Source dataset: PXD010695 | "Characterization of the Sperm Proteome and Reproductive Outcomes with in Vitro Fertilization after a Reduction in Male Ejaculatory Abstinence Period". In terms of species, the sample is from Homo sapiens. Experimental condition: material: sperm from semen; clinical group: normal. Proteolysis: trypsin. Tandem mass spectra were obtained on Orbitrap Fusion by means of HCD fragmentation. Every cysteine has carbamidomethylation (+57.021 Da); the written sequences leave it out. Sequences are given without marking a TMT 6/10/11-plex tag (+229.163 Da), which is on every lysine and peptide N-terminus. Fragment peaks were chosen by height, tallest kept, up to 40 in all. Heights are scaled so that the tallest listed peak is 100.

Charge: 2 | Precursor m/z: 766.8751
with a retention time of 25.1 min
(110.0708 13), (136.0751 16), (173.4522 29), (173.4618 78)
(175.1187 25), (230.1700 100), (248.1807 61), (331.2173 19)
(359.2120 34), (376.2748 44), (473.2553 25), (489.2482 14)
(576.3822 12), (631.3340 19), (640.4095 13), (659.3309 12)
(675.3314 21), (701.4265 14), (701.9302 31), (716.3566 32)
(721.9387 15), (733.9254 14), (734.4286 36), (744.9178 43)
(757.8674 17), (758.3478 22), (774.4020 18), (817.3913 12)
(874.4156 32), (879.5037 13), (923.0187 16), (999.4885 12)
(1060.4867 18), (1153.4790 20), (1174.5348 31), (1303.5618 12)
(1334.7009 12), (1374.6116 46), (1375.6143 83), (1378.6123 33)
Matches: {"ENWGPWSAGGSR": "high, 99%"}
Mods: only the fixed ones
Monoisotopic mass: 1531.7371 Da
Precursor error: -0.9 ppm
Explained intensity: 35%
Backbone bonds with an ion: 6 of 11
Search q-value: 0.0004
Protein: Unconventional myosin-Ie (MYO1E, Q12965)
Location: 884-895
Measured neutral mass: 1531.736 Da
Residues whose order the peaks leave open: P5-W6, S7-S11
Assigned peaks: 175.1187 is y1; 230.1700 is intact tag; 331.2173 is a1; 359.2120 is b1; 473.2553 is b2; 631.3340 is a3; 659.3309 is b3; 716.3566 is b4; 757.8674 is precursor-H2O++; 817.3913 is y8; 874.4156 is y9; 999.4885 is b6; 1060.4867 is y10; 1174.5348 is y11